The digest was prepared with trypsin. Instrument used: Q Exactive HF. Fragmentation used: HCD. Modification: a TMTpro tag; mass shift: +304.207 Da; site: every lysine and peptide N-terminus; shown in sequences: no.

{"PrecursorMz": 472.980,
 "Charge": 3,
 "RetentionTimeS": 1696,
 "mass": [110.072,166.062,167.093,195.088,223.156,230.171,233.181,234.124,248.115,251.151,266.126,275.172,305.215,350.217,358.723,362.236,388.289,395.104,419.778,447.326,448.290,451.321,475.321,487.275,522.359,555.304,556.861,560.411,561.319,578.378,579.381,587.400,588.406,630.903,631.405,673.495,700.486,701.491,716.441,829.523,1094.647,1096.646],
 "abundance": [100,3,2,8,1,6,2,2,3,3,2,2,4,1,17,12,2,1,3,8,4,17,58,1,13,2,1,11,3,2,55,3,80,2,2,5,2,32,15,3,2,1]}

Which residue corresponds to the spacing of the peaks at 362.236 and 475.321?
Observed 113.085, residue mass 113.084, matched to leucine or isoleucine (L/I).

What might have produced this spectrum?
GLIIHGAK
How sure: almost certain, 99%
Alternative assignments: n/a

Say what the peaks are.
110.072 (imm(H)); 588.406 (b3); 475.321 (b2); 579.381 (y3); 701.491 (b4); 358.723 (y4++); 451.321 (y1); 716.441 (y4); 522.359 (y2); 362.236 (b1); 560.411 (a3); 447.326 (a2); 195.088 (internal HG); 673.495 (a4); 305.215 (whole tag); 448.290 (b6++); 251.151 (internal IH); 829.523 (y5); 419.778 (b5++); 266.126 (internal HGA); 167.093 (internal HG-CO); 223.156 (internal IH-CO)